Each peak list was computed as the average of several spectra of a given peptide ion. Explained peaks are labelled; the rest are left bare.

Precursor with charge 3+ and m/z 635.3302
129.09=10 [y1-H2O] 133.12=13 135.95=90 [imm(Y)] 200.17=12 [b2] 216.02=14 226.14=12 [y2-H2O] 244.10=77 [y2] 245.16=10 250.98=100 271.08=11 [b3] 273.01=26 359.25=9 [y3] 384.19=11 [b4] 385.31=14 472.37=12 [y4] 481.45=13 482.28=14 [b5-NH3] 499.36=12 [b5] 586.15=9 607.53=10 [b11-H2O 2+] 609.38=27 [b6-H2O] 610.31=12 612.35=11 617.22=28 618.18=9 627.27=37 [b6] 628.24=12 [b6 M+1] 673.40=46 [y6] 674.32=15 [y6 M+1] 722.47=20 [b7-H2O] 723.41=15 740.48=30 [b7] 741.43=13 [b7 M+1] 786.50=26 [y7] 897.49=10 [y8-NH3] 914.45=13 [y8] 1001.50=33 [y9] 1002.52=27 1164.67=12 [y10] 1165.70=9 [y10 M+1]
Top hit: QAALDQLYSQLSNLDPK
Estimated confidence: confident, 99%
Could also be: none found
Modifications: none
Calculated monoisotopic mass: 1902.9687 Da
Matched intensity: 66%
Bond coverage: 13 of 16
Source protein: Outer membrane protein A (ompA, P0A910)

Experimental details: Sample source (organism): Escherichia coli. MS/MS fragmentation: HCD. Fragment masses are of low resolution, good to about 0.5 m/z.